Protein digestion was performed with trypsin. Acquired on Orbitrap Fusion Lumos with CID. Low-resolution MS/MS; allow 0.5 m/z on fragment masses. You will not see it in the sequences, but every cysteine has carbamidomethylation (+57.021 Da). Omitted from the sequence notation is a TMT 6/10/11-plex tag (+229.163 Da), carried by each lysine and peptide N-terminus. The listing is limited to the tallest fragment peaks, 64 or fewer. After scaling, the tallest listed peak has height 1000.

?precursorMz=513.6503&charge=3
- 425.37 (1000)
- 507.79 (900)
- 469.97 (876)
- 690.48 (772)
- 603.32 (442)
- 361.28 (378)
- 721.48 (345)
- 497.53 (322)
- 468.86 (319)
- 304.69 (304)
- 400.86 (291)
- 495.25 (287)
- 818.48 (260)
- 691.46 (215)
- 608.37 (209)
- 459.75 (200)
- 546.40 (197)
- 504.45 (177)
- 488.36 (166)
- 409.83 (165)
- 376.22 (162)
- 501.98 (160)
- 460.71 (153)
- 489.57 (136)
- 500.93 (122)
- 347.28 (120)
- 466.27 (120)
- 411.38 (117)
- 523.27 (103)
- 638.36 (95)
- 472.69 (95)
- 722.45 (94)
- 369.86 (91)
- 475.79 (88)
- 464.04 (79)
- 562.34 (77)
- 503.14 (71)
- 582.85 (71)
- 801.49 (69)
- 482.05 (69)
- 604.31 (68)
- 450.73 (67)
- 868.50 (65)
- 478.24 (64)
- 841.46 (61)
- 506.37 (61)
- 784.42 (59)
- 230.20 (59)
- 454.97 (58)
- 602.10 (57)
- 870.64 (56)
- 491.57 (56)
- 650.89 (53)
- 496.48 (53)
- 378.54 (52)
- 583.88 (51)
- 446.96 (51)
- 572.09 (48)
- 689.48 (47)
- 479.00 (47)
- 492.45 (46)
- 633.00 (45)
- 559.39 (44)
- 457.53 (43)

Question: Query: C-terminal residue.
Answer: Leucine or isoleucine, i.e. L/I.

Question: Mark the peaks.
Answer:
- b5++, 425.37
- precursor-H2O+++, 507.79
- b9+++, 469.97
- y5+, 690.48
- y4+, 603.32
- b4++, 361.28
- b4+, 721.48
- b7++, 497.53
- b6++, 468.86
- b3++, 304.69
- y6-H2O++, 400.86
- b2+, 495.25
- y6+, 818.48
- y5+ isotope, 691.46
- b3+, 608.37
- b6-H2O++, 459.75
- y3+, 546.40
- b7-H2O++, 488.36
- y6++, 409.83
- y7++, 466.27
- y8++, 523.27
- b4+ isotope, 722.45
- y6-NH3+, 801.49
- y4+ isotope, 604.31
- b2-NH3+, 478.24

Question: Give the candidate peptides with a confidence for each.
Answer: QHLLQSGGKL (very high, 99%)

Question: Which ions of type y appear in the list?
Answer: y3, y4, y5, y6, y7 and y8.

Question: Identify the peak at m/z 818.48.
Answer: Identity of m/z 818.48: y6+ - the last 6 residues (QSGGKL), charge 1+.

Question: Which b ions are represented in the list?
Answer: b2, b3, b4, b5, b6, b7 and b9.